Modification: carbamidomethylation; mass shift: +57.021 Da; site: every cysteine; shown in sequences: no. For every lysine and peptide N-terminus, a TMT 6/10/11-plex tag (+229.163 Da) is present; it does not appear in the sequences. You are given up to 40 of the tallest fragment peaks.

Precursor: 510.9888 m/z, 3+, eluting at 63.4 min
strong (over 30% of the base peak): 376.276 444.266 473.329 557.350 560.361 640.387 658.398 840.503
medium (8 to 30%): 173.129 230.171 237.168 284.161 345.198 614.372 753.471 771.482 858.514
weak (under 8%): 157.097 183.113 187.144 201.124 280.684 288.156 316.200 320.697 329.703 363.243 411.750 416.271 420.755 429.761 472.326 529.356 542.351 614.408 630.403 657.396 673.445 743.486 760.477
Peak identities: 376.276 y1, 473.329 y2, 237.168 y2(2+), 673.445 y4, 760.477 y5, 658.398 b4, 771.482 b5, 858.514 b6, 640.387 b4-H2O, 753.471 b5-H2O, 840.503 b6-H2O, 630.403 a4, 743.486 a5, 173.129 int. SL-CO, 183.113 int. SL-H2O, 201.124 int. SL, 288.156 int. SLS, 230.171 tag ion
Proposed sequence: VLESLSSIPK, 65%; or VLESSLISPK, 10%
Precursor neutral mass: 1529.945 Da

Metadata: In terms of species, the sample is from Cricetulus griseus. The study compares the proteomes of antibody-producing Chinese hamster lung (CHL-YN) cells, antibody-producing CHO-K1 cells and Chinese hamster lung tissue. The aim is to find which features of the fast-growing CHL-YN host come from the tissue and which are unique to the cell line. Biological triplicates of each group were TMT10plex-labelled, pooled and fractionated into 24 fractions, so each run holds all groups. Sample conditions: tmt channels: CHO-K1-IgG cells, CHL-YN-IgG cells, lung tissue (triplicates); fraction: 12. Enzyme: trypsin. Fragmentation by HCD; spectra measured on Orbitrap Fusion Lumos.